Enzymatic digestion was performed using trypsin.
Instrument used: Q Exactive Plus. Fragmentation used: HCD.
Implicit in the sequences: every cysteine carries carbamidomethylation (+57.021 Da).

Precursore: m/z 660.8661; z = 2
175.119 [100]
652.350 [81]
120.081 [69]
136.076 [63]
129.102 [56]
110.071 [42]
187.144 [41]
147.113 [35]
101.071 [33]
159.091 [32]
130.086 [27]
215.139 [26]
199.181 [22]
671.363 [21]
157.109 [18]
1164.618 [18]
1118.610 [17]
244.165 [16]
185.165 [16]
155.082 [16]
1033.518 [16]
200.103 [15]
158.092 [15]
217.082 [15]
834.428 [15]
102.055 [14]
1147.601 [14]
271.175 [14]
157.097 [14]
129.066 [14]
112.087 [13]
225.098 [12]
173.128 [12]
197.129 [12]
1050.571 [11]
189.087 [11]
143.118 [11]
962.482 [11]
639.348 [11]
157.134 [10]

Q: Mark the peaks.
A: Q immonium at 101.071, R-NH3 immonium at 112.087, Y immonium at 136.076, y1-H2O at 157.109, y1-NH3 at 158.092, W immonium at 159.091, y1 at 175.119, int(QA) at 200.103, y2-NH3 at 271.175, p-NH3++ at 652.350, b5 at 671.363, b6 at 834.428, b7 at 962.482, b8 at 1033.518, y8 at 1050.571, y9-NH3 at 1147.601, y9 at 1164.618

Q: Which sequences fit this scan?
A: RNTWLYQALR [very high]

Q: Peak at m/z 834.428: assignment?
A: m/z 834.428 is b6: the first 6 residues (RNTWLY), charge 1+.

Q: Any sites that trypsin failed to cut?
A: 1: after R1.